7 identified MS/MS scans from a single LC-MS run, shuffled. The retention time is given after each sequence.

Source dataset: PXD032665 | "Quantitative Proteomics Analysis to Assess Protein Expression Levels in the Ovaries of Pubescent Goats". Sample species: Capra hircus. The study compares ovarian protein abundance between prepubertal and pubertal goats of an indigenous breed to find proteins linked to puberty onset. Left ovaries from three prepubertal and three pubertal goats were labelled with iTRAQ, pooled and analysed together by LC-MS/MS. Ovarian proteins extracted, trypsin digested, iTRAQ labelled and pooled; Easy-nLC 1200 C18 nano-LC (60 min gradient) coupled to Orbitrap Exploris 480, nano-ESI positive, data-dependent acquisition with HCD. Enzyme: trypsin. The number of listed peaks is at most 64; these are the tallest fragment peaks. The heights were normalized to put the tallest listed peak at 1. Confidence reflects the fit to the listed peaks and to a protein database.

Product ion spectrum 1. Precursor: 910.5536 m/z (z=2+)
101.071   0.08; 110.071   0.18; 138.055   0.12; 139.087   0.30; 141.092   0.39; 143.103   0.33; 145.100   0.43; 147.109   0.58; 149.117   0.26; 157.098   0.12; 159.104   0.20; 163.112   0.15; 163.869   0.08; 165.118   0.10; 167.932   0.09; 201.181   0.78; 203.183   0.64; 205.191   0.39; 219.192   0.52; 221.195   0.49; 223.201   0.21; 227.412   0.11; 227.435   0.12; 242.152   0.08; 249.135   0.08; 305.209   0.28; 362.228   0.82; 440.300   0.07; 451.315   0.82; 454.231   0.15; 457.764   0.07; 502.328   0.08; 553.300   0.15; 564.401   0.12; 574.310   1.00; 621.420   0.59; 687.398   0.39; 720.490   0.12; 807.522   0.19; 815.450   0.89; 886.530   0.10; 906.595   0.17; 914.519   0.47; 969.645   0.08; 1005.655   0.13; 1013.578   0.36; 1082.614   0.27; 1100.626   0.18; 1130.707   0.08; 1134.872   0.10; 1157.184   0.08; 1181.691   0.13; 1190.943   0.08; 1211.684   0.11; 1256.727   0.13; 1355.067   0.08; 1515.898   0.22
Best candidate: [iTRAQ8plex]-GPDIQVVSVGIK[iTRAQ8plex] (prob. 99%)
Annotated peaks: 451.315 -> y1, 564.401 -> y2, 621.420 -> y3, 720.490 -> y4, 807.522 -> y5, 906.595 -> y6, 1005.655 -> y7, 362.228 -> b1, 574.310 -> b3, 687.398 -> b4, 815.450 -> b5, 914.519 -> b6, 1013.578 -> b7, 1100.626 -> b8, 1256.727 -> b10, 1082.614 -> b8-H2O, 1181.691 -> b9-H2O, 886.530 -> a6, 157.098 -> internal VG, 101.071 -> imm(Q), 305.209 -> tag ion
Elution time: 44.1 minutes

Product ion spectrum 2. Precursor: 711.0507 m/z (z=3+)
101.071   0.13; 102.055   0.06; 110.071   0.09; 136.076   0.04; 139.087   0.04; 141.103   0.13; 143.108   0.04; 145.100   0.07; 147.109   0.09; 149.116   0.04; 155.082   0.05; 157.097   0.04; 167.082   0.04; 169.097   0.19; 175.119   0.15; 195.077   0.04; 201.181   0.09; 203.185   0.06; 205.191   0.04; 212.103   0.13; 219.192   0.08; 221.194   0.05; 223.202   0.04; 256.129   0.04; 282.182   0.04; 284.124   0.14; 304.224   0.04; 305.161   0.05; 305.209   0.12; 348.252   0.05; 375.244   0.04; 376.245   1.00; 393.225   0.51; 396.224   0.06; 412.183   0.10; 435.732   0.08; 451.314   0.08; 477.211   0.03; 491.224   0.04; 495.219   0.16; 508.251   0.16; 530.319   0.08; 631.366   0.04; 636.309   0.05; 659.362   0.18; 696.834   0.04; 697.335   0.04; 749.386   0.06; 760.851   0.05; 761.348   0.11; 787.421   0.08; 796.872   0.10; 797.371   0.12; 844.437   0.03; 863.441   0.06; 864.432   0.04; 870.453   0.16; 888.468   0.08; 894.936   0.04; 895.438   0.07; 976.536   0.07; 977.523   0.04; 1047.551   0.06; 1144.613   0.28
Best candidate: [iTRAQ8plex]-APGEQTVPALNLQN[Deamidated]AFR (prob. 99%)
Annotated peaks: 175.119 -> y1, 393.225 -> y3, 508.251 -> y4, 636.309 -> y5, 749.386 -> y6, 863.441 -> y7, 976.536 -> y8, 1047.551 -> y9, 1144.613 -> y10, 376.245 -> b1, 530.319 -> b3, 659.362 -> b4, 787.421 -> b5, 888.468 -> b6, 305.161 -> y2-NH3, 491.224 -> y4-NH3, 870.453 -> b6-H2O, 348.252 -> a1, 631.366 -> a4, 141.103 -> internal PA-CO, 155.082 -> internal PG, 169.097 -> internal PA, 282.182 -> internal PAL, 284.124 -> internal PGE, 396.224 -> internal PALN, 412.183 -> internal PGEQ, 101.071 -> imm(Q), 102.055 -> imm(E), 305.209 -> tag ion
Elution time: 48.4 minutes

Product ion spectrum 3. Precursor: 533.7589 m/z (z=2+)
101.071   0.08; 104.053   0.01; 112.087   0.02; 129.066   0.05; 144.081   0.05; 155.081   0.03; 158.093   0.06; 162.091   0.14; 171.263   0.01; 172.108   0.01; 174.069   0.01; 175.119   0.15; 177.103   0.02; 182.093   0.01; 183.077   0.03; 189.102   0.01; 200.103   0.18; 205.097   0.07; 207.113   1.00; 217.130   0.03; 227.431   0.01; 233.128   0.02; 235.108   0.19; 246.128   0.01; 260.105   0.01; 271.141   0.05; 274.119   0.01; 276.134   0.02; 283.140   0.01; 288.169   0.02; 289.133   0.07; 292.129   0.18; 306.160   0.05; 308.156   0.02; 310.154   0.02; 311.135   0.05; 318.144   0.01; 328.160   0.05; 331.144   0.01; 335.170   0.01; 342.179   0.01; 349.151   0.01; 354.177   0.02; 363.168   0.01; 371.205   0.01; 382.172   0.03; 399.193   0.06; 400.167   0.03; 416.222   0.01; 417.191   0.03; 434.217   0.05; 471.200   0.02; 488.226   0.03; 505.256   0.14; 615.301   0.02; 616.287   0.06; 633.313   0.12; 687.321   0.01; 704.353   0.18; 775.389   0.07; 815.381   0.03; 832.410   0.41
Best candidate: SFGAAQAQMR (prob. 99%)
Annotated peaks: 175.119 -> y1, 306.160 -> y2, 434.217 -> y3, 505.256 -> y4, 633.313 -> y5, 704.353 -> y6, 775.389 -> y7, 832.410 -> y8, 235.108 -> b2, 292.129 -> b3, 363.168 -> b4, 158.093 -> y1-NH3, 289.133 -> y2-NH3, 417.191 -> y3-NH3, 488.226 -> y4-NH3, 616.287 -> y5-NH3, 687.321 -> y6-NH3, 815.381 -> y8-NH3, 274.119 -> b3-H2O, 207.113 -> a2, 335.170 -> a4, 129.066 -> internal GA, 172.108 -> internal AQ-CO, 177.103 -> internal FG-CO, 200.103 -> internal AQ, 205.097 -> internal FG, 260.105 -> internal QM, 271.141 -> internal AAQ, 276.134 -> internal FGA, 328.160 -> internal QAQ, 331.144 -> internal AQM, 342.179 -> internal AAQA, 101.071 -> imm(Q), 104.053 -> imm(M), 112.087 -> imm(R-NH3)
Elution time: 25.5 minutes

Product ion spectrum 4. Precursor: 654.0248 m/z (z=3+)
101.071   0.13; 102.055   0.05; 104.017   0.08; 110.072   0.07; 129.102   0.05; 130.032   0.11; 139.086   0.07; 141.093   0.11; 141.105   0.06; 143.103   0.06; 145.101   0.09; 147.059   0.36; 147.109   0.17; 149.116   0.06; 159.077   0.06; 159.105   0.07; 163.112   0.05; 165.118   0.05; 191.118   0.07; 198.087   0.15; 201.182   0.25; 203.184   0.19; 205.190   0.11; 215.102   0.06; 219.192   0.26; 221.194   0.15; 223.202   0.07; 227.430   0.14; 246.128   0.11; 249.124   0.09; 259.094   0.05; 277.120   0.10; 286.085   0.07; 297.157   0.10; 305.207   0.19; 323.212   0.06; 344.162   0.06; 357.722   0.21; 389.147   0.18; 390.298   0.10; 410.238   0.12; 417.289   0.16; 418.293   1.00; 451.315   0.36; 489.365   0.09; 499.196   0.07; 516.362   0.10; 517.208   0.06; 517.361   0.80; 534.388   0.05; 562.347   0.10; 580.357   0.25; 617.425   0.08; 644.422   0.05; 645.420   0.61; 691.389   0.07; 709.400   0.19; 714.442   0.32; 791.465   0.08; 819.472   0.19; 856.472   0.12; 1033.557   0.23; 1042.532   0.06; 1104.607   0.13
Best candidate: [iTRAQ8plex]-LVQC[Propionamide]VDAFEEK[iTRAQ8plex] (prob. 90%)
Annotated peaks: 451.315 -> y1, 580.357 -> y2, 709.400 -> y3, 856.472 -> y4, 1042.532 -> y6, 418.293 -> b1, 517.361 -> b2, 645.420 -> b3, 819.472 -> b4, 1033.557 -> b6, 1104.607 -> b7, 562.347 -> y2-H2O, 691.389 -> y3-H2O, 390.298 -> a1, 489.365 -> a2, 617.425 -> a3, 791.465 -> a4, 215.102 -> internal VD, 389.147 -> internal C[Propionamide]VD, 517.208 -> internal QC[Propionamide]VD, 101.071 -> imm(Q), 102.055 -> imm(E)
Elution time: 48.1 minutes

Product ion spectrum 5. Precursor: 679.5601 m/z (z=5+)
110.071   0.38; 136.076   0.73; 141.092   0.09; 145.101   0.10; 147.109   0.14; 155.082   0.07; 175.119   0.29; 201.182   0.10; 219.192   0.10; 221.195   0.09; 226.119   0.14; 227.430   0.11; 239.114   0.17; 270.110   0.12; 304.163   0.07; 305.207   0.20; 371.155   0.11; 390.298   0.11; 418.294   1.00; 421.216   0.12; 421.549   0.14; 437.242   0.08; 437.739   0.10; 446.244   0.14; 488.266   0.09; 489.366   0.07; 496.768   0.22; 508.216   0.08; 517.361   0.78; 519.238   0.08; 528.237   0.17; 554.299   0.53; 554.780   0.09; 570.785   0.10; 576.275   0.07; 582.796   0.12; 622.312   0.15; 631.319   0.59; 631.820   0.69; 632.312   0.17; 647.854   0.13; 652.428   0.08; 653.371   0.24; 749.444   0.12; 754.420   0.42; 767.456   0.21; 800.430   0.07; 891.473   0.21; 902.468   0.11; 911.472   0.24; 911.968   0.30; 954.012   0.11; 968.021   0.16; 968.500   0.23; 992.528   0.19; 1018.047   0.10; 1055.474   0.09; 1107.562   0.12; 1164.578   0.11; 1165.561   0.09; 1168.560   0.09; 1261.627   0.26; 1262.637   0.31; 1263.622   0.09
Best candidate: [iTRAQ8plex]-IVYSPQDGTRPSESIVVPGN[Deamidated]THTVHLER (prob. 98%)
Annotated peaks: 175.119 -> y1, 304.163 -> y2, 554.299 -> y4, 653.371 -> y5, 754.420 -> y6, 891.473 -> y7, 446.244 -> y7^2, 992.528 -> y8, 496.768 -> y8^2, 1107.562 -> y9, 1164.578 -> y10, 582.796 -> y10^2, 1261.627 -> y11, 631.319 -> y11^2, 421.216 -> y11^3, 418.294 -> b1, 517.361 -> b2, 767.456 -> b4, 911.472 -> b14^2, 968.021 -> b15^2, 437.242 -> y7-H2O^2, 437.739 -> y7-NH3^2, 622.312 -> y11-H2O^2, 749.444 -> b4-H2O, 902.468 -> b14-H2O^2, 390.298 -> a1, 489.366 -> a2, 652.428 -> a3, 155.082 -> internal PG, 226.119 -> internal PQ, 239.114 -> internal TH, 270.110 -> internal PGN[Deamidated], 371.155 -> internal PGN[Deamidated]T, 508.216 -> internal PGN[Deamidated]TH, 110.071 -> imm(H), 136.076 -> imm(Y), 421.549 -> y11^3 iso1, 631.820 -> y11^2 iso1, 911.968 -> b14^2 iso1, 1262.637 -> y11 iso1
Elution time: 40.9 minutes

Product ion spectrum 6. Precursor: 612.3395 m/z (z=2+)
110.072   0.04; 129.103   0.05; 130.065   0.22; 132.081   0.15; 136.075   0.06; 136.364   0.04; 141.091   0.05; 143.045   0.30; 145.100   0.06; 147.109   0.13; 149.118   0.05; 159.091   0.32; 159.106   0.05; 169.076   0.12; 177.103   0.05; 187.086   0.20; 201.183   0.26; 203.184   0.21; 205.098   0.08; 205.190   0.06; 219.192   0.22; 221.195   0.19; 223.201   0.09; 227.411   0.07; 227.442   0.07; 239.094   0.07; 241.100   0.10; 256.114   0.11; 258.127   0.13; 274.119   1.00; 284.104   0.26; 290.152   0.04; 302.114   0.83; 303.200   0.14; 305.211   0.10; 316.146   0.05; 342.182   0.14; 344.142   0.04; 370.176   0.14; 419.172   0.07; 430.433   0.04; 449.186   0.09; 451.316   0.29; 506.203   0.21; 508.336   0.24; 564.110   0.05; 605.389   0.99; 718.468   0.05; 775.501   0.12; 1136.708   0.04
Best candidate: DWFGLPGK[iTRAQ8plex] (prob. 99%)
Annotated peaks: 451.316 -> y1, 508.336 -> y2, 605.389 -> y3, 718.468 -> y4, 775.501 -> y5, 302.114 -> b2, 449.186 -> b3, 506.203 -> b4, 284.104 -> b2-H2O, 274.119 -> a2, 177.103 -> internal FG-CO, 205.098 -> internal FG, 159.091 -> imm(W), 305.211 -> tag ion
Elution time: 49.4 minutes

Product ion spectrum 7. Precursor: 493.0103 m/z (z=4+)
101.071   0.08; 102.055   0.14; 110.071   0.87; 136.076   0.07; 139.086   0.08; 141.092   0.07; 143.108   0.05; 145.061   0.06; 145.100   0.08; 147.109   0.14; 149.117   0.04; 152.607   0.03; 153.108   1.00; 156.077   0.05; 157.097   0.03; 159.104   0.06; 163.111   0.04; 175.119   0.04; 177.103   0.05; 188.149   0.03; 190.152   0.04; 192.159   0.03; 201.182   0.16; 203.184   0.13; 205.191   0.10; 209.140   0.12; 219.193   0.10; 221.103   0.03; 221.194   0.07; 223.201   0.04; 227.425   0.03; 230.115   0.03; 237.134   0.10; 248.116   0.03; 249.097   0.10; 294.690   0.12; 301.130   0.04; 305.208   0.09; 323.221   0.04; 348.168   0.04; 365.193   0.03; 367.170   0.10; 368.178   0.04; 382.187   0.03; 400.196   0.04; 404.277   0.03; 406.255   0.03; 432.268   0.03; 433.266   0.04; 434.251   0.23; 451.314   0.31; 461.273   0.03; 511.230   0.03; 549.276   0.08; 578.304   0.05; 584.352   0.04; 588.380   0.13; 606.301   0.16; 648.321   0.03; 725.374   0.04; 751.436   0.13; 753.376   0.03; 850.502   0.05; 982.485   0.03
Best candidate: [iTRAQ8plex]-EN[Deamidated]GFTQHVYHK[iTRAQ8plex] (prob. 99%)
Annotated peaks: 451.314 -> y1, 588.380 -> y2, 294.690 -> y2^2, 751.436 -> y3, 850.502 -> y4, 434.251 -> b1, 549.276 -> b2, 606.301 -> b3, 753.376 -> b4, 982.485 -> b6, 406.255 -> a1, 578.304 -> a3, 725.374 -> a4, 365.193 -> internal QHV, 367.170 -> internal TQH, 400.196 -> internal HVY, 101.071 -> imm(Q), 102.055 -> imm(E), 110.071 -> imm(H), 136.076 -> imm(Y), 305.208 -> tag ion
Elution time: 27.8 minutes